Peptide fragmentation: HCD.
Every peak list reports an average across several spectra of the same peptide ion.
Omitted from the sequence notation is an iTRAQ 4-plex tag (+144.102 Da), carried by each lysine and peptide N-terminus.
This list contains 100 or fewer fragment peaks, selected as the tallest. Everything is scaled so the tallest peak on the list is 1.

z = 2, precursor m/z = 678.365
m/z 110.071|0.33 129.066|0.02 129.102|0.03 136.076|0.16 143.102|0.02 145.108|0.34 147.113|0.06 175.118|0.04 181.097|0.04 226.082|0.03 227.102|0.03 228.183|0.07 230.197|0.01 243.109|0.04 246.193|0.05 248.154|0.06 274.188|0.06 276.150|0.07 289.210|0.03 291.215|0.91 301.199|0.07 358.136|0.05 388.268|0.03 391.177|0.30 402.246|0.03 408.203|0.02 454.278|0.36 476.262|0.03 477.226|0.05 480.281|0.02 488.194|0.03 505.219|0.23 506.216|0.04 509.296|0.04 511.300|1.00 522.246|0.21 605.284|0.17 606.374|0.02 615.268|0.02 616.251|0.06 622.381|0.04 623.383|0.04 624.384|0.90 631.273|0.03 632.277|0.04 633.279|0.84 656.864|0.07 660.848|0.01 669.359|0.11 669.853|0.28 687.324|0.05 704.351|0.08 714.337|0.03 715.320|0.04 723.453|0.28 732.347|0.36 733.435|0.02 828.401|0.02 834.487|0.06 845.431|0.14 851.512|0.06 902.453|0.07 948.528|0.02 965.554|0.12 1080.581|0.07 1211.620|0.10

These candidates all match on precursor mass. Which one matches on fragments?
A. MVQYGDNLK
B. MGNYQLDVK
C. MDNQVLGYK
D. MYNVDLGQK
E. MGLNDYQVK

C fits best.

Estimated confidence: near certain, 99%
Annotated peaks:
136.076 imm Y
145.108 cleaved tag
243.109 internal NQ
248.154 a1
274.188 y1-NH3
276.150 b1
291.215 y1
358.136 internal DNQ
391.177 b2
454.278 y2
477.226 a3
488.194 b3-NH3
505.219 b3
506.216 b3 13C
511.300 y3
605.284 a4
606.374 y4-H2O
615.268 b4-H2O
616.251 b4-NH3
624.384 y4
633.279 b4
669.359 parent-H2O²⁺
669.853 parent-NH3²⁺
704.351 a5
714.337 b5-H2O
715.320 b5-NH3
723.453 y5
732.347 b5
828.401 b6-NH3
834.487 y6-NH3
845.431 b6
851.512 y6
902.453 b7
948.528 y7-NH3
965.554 y7
1080.581 y8